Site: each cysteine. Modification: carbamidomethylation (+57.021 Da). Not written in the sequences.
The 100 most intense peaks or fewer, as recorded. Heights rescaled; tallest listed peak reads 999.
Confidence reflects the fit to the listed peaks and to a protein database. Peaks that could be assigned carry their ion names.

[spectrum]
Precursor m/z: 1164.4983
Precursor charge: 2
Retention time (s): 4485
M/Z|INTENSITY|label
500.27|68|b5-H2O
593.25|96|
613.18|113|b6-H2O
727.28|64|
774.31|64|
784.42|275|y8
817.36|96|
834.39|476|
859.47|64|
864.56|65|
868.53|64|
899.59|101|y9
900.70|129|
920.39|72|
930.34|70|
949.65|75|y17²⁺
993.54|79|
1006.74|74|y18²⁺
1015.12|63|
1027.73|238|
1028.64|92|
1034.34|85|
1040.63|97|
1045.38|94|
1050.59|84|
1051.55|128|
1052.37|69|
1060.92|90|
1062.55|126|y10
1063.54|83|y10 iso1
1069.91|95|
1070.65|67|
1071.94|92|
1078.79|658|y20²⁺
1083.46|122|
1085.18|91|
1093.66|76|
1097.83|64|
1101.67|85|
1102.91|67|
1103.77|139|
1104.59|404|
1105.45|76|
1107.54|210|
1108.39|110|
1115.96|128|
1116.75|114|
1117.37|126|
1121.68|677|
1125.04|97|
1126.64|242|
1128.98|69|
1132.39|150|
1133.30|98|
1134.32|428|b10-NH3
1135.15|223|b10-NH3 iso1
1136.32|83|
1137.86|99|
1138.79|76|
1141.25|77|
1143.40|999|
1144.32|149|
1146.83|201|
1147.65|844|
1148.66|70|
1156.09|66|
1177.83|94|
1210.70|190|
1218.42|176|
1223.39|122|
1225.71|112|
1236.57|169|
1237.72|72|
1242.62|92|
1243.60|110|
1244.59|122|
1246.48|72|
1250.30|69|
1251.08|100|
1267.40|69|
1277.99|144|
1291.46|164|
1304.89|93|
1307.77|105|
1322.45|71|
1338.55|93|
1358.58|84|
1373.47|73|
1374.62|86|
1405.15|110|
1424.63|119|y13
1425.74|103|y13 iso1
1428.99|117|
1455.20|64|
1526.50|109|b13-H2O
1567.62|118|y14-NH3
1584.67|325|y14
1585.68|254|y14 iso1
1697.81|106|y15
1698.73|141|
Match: (carb)-EGSNSLICSCDYDGGSVHISK (0.80)
Neutral mass: 2326.982 Da

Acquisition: The sample was taken from Homo sapiens. The sample: method: Orbitrap Fusion Lumos, trypsin digest, CID. Protease used: trypsin. MS2 fragmentation method: CID. Fragments were measured at unit resolution, so match them within 0.5 m/z.